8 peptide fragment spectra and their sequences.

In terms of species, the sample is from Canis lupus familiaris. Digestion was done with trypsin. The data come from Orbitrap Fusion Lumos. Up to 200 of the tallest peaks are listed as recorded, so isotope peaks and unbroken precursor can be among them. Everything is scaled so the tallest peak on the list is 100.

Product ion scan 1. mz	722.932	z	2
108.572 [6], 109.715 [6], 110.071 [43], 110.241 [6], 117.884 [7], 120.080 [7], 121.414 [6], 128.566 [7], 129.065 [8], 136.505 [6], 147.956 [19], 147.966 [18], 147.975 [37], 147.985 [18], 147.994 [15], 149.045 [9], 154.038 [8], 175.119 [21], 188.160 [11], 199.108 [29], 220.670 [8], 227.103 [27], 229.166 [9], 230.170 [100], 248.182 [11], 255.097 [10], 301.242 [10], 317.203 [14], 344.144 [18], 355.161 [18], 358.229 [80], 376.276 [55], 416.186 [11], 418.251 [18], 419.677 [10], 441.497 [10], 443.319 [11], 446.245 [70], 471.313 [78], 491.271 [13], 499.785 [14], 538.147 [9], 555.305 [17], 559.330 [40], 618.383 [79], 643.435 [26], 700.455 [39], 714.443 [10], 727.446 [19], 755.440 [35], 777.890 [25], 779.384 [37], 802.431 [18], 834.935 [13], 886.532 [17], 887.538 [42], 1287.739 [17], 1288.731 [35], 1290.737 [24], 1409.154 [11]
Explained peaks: 376.276 [y(1)], 643.435 [y(4)], 700.455 [y(5)], 886.532 [y(6)], 317.203 [b(1)], 446.245 [b(2)], 559.330 [b(3)], 802.431 [b(5)], 418.251 [a(2)], 230.170 [intact tag]
Proposed peptides:
  [+229.1629]-SEIWGPGLK[+229.1629], 0.99

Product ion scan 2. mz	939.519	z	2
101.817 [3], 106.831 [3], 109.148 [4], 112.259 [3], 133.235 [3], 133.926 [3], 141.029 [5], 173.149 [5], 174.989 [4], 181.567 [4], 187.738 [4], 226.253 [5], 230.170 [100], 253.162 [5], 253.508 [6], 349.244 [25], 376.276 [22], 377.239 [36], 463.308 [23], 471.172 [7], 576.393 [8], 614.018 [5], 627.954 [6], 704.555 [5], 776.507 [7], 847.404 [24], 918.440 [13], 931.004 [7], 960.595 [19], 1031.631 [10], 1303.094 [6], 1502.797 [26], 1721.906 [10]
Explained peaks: 376.276 [y(1)], 463.308 [y(2)], 576.393 [y(3)], 776.507 [y(5)], 960.595 [y(7)], 1031.631 [y(8)], 377.239 [b(1)], 847.404 [b(5)], 918.440 [b(6)], 349.244 [a(1)], 931.004 [parent-NH3 2+], 471.172 [int. PEED], 230.170 [intact tag]
Proposed peptides:
  [+229.1629]-FPEEDAPSTVLSK[+229.1629], 0.99

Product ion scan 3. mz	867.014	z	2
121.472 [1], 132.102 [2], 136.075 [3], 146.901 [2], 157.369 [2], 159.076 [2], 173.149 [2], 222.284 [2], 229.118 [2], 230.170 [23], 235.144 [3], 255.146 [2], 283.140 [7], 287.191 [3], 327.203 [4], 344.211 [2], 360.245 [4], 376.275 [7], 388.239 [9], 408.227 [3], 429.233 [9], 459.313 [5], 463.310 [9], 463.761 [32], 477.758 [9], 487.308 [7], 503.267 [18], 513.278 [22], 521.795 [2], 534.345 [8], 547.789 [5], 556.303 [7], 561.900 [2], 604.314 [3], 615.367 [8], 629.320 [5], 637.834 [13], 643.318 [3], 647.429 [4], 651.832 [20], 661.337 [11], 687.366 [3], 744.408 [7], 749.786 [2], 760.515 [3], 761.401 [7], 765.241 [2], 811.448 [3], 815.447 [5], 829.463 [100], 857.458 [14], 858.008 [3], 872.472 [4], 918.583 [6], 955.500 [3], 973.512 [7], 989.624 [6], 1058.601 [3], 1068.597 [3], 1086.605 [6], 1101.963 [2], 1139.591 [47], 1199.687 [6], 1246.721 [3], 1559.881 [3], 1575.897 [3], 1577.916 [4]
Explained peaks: 376.275 [y(1)], 463.310 [y(2)], 534.345 [y(3)], 647.429 [y(4)], 760.515 [y(5)], 918.583 [y(7)], 989.624 [y(8)], 1246.721 [y(10)], 287.191 [b(1)], 388.239 [b(2)], 487.308 [b(3)], 615.367 [b(4)], 744.408 [b(5)], 815.447 [b(6)], 872.472 [b(7)], 973.512 [b(8)], 1086.605 [b(9)], 1199.687 [b(10)], 955.500 [b(8)-H2O], 1068.597 [b(9)-H2O], 360.245 [a(2)], 459.313 [a(3)], 1058.601 [a(9)], 858.008 [parent-H2O 2+], 230.170 [intact tag]
Proposed peptides:
  [+229.1629]-GTVQEAGTLLASK[+229.1629], 0.99

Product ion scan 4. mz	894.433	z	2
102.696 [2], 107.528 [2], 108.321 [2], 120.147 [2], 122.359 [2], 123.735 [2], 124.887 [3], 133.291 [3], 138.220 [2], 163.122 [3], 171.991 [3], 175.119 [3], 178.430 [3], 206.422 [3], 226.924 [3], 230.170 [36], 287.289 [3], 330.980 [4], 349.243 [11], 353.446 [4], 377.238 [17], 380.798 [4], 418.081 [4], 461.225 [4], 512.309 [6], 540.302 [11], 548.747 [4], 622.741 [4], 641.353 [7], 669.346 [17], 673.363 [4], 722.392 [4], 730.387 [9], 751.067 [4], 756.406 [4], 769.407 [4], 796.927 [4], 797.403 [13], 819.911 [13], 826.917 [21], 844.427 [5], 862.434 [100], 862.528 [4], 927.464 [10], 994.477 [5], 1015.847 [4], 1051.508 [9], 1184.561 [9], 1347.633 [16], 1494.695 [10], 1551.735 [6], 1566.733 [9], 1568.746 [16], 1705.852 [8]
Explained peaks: 175.119 [y(1)], 673.363 [y(7)], 730.387 [y(8)], 844.427 [y(9)], 377.238 [b(1)], 540.302 [b(2)], 669.346 [b(3)], 797.403 [b(4)], 927.464 [y(10)-CH4SO], 1184.561 [y(12)-CH4SO], 1347.633 [y(13)-CH4SO], 994.477 [b(6)-CH4SO], 1051.508 [b(7)-CH4SO], 349.243 [a(1)], 512.309 [a(2)], 641.353 [a(3)], 769.407 [a(4)], 862.434 [parent-CH4SO 2+], 230.170 [intact tag]
Proposed peptides:
  [+229.1629]-FYEQM[+15.9949]NGPVAGSSR, 0.99

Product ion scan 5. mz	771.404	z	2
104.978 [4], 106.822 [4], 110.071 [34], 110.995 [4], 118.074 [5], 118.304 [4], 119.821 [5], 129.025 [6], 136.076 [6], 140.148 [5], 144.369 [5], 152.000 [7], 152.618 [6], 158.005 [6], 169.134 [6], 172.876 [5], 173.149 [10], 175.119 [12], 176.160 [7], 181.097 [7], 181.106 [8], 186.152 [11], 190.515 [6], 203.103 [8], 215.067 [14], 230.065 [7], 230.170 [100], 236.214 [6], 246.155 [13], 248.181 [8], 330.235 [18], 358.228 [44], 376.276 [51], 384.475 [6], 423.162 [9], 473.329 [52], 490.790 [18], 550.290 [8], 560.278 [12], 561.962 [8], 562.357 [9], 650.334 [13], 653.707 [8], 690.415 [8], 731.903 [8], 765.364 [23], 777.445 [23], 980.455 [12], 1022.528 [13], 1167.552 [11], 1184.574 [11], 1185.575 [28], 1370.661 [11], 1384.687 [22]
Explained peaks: 376.276 [y(1)], 562.357 [y(2)], 690.415 [y(3)], 777.445 [y(4)], 1184.574 [y(7)], 358.228 [b(1)], 650.334 [b(3)], 765.364 [b(4)], 980.455 [b(6)], 1167.552 [y(7)-NH3], 330.235 [a(1)], 136.076 [imm(Y)], 230.170 [intact tag]
Proposed peptides:
  [+229.1629]-QYEDSQWK[+229.1629], 0.99

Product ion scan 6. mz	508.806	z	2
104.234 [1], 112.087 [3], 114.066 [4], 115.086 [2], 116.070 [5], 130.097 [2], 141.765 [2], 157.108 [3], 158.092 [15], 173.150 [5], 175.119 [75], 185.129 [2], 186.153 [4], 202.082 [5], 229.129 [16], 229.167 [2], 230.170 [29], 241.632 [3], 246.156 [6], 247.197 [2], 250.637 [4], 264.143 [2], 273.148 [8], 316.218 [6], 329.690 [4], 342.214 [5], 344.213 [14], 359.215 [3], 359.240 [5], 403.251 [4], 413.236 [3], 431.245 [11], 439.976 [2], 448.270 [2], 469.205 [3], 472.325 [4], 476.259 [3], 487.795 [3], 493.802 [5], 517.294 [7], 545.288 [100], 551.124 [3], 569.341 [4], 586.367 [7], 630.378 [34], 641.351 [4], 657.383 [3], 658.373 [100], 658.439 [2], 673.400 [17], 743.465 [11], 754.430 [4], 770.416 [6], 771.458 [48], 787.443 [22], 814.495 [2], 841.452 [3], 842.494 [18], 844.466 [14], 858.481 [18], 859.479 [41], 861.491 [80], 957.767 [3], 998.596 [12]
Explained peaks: 175.119 [y(1)], 246.156 [y(2)], 359.240 [y(3)], 472.325 [y(4)], 586.367 [y(5)], 673.400 [y(6)], 344.213 [b(1)], 431.245 [b(2)], 545.288 [b(3)], 658.373 [b(4)], 771.458 [b(5)], 842.494 [b(6)], 157.108 [y(1)-H2O], 158.092 [y(1)-NH3], 229.129 [y(2)-NH3], 342.214 [y(3)-NH3], 569.341 [y(5)-NH3], 413.236 [b(2)-H2O], 641.351 [b(4)-NH3], 754.430 [b(5)-NH3], 316.218 [a(1)], 403.251 [a(2)], 517.294 [a(3)], 630.378 [a(4)], 743.465 [a(5)], 814.495 [a(6)], 185.129 [int. LA], 202.082 [int. SN], 112.087 [imm(R-NH3)], 230.170 [intact tag]
Proposed peptides:
  [+229.1629]-NSNLLAR, 0.99

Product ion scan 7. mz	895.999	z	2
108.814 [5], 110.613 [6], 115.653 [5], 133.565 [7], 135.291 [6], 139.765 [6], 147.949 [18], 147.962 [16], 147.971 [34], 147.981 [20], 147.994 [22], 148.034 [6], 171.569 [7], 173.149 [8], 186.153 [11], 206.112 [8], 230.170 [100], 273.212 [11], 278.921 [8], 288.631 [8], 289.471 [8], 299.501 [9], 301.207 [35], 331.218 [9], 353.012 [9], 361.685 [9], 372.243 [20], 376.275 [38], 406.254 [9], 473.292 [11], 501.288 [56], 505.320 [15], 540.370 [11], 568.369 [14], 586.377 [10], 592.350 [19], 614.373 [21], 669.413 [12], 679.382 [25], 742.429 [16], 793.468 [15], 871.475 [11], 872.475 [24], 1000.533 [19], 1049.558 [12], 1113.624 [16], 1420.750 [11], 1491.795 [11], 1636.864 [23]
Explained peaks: 376.275 [y(1)], 505.320 [y(2)], 592.350 [y(3)], 679.382 [y(4)], 1049.558 [y(7)], 301.207 [b(1)], 372.243 [b(2)], 501.288 [b(3)], 614.373 [b(4)], 742.429 [b(5)], 871.475 [b(6)], 273.212 [a(1)], 473.292 [a(3)], 586.377 [a(4)], 230.170 [intact tag]
Proposed peptides:
  [+229.1629]-AAELQEQLSSEK[+229.1629], 0.99

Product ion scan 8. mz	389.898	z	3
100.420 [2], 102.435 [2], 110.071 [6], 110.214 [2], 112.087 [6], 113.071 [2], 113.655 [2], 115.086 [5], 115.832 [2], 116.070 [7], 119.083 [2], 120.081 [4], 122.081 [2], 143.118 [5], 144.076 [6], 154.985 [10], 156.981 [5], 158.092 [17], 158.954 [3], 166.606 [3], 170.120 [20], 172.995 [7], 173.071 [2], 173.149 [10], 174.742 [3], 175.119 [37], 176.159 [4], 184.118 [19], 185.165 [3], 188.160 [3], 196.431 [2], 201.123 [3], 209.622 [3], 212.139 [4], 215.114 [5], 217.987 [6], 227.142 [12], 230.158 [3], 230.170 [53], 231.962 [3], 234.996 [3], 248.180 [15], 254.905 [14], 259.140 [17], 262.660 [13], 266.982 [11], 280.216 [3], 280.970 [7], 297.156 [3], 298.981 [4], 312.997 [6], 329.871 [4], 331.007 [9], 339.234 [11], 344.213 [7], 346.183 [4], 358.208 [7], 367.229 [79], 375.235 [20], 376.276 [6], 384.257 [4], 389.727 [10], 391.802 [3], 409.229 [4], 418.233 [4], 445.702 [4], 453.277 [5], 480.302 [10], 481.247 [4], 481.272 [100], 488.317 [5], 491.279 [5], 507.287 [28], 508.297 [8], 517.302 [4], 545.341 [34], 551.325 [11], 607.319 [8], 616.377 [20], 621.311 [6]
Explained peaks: 175.119 [y(1)], 375.235 [y(3)], 488.317 [y(4)], 545.341 [y(5)], 616.377 [y(6)], 344.213 [y(7) 2+], 367.229 [b(1)], 184.118 [b(1) 2+], 481.272 [b(2)], 158.092 [y(1)-NH3], 259.140 [y(2)-NH3], 358.208 [y(3)-NH3], 339.234 [a(1)], 453.277 [a(2)], 201.123 [int. VT], 110.071 [imm(H)], 112.087 [imm(R-NH3)], 230.170 [intact tag]
Proposed peptides:
  [+229.1629]-HNAAGLVTR, 0.99